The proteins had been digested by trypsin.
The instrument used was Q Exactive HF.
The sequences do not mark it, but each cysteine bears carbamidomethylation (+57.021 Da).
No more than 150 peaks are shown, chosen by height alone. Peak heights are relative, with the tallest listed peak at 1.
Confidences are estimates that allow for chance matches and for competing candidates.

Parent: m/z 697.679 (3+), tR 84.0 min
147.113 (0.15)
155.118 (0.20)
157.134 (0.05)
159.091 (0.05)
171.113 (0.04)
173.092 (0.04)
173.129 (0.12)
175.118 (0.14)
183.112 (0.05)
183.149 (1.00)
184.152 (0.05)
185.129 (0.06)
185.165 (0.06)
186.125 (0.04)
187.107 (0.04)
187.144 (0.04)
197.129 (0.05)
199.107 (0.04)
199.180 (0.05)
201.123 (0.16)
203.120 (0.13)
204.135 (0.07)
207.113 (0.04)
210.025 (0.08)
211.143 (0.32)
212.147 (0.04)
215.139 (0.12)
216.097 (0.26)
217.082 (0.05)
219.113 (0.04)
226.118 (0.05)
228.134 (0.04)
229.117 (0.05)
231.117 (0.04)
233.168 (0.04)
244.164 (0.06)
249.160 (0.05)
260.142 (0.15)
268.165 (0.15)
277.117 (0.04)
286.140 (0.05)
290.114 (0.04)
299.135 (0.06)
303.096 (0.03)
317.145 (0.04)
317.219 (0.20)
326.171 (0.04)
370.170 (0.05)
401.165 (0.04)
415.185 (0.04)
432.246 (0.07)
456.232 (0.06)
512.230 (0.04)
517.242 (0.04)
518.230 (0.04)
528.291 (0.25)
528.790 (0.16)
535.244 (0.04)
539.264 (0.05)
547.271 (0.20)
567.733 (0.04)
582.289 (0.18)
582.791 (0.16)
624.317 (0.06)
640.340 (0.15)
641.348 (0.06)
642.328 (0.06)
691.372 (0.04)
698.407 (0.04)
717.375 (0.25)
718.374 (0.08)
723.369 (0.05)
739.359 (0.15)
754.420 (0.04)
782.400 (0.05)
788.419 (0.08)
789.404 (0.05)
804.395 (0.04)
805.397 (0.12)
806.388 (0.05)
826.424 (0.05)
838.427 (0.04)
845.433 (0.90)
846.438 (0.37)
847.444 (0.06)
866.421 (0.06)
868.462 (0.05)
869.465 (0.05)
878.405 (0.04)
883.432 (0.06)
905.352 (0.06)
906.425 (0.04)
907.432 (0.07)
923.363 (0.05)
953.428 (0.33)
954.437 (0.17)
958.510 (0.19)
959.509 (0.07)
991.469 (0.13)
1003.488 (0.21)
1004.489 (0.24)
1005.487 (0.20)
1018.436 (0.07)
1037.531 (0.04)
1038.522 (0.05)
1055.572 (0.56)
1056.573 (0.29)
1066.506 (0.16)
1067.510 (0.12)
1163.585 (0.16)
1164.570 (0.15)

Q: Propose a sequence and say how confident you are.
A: SQTAFSEDGLPIGAGLDDLGK
How sure: almost certain, 99%

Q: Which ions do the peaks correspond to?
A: 147.11: y1, 204.14: y2, 317.22: y3, 432.25: y4, 547.27: y5, 717.38: y7, 788.42: y8, 845.43: y9, 958.51: y10, 1055.57: y11, 528.29: y11 2+, 216.10: b2, 317.15: b3, 535.24: b5, 923.36: b9, 186.13: y2-H2O, 187.11: y2-NH3, 299.14: b3-H2O, 370.17: b4-H2O, 517.24: b5-H2O, 518.23: b5-NH3, 905.35: b9-H2O, 1018.44: b10-H2O, 268.17: internal GLP, 286.14: internal DGL, 401.17: internal GLDD, 528.79: y11 2+ isotope, 718.37: y7 isotope, 846.44: y9 isotope, 847.44: y9 2nd isotope, 959.51: y10 isotope, 1056.57: y11 isotope

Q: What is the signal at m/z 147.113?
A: At m/z 147.113: y1, corresponding to the last residue (K), charge 1+.